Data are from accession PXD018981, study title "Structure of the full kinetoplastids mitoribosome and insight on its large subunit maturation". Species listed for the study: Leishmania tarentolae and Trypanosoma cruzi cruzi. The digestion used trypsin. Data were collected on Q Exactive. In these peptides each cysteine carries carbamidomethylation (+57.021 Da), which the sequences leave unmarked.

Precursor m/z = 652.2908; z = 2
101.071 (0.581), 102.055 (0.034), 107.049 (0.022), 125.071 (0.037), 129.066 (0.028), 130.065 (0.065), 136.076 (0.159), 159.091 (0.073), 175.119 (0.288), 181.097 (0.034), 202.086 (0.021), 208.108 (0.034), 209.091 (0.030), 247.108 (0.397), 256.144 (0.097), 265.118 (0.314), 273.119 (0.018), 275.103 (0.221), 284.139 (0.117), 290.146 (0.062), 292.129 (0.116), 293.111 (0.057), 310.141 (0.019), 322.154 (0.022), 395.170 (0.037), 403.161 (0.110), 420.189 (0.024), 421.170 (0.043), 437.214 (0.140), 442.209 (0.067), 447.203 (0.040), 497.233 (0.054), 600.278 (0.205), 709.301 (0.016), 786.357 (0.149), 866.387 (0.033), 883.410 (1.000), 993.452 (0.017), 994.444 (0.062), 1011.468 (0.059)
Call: EYQPWYFDR (very high, 99%)
Mods: none
Elemental formula: C63H78N14O17
Mass error: +0.1 ppm
Share of listed intensity explained: 85%
Cleavages seen: 7 of 8
Observed mass: 1302.567 Da
Stretches of unproven order: E1-Y2
Assigned peaks: 101.071 [Q immonium] | 102.055 [a1] | 136.076 [Y immonium] | 159.091 [W immonium] | 175.119 [y1] | 256.144 [internal-PW-CO] | 265.118 [a2] | 273.119 [y2-NH3] | 275.103 [b2-H2O] | 284.139 [internal-PW] | 290.146 [y2] | 292.129 [y4-NH3(2+)] | 293.111 [b2] | 403.161 [b3-H2O] | 420.189 [y3-NH3] | 421.170 [b3] | 437.214 [y3] | 442.209 [y6(2+)] | 447.203 [internal-PWY] | 497.233 [y7-H2O(2+)] | 600.278 [y4] | 709.301 [internal-PWYFD] | 786.357 [y5] | 866.387 [y6-NH3] | 883.410 [y6] | 993.452 [y7-H2O] | 994.444 [y7-NH3] | 1011.468 [y7]